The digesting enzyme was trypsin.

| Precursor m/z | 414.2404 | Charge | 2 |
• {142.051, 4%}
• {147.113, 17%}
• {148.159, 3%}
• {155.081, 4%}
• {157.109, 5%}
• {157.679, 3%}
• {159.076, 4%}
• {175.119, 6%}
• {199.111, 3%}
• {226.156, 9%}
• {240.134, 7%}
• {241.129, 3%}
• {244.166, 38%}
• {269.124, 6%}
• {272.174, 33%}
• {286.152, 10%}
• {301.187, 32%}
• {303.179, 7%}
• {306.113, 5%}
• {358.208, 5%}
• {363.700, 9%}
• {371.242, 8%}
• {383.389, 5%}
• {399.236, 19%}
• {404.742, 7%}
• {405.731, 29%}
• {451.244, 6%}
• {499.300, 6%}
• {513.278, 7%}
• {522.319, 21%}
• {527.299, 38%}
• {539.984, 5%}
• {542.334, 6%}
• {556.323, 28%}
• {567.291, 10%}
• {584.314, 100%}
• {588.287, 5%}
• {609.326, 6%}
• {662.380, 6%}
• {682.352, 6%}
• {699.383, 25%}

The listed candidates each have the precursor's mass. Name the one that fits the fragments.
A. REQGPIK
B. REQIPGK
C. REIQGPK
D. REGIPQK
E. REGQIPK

The answer is C, REIQGPK.

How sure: 99%
Peak assignments: 147.113 = y1, 155.081 = int. GP, 226.156 = y2-H2O, 244.166 = y2, 269.124 = b2-NH3, 286.152 = b2, 301.187 = y3, 371.242 = a3, 399.236 = b3, 405.731 = parent-NH3^2+, 499.300 = a4, 527.299 = b4, 542.334 = y5, 556.323 = a5, 567.291 = b5-NH3, 584.314 = b5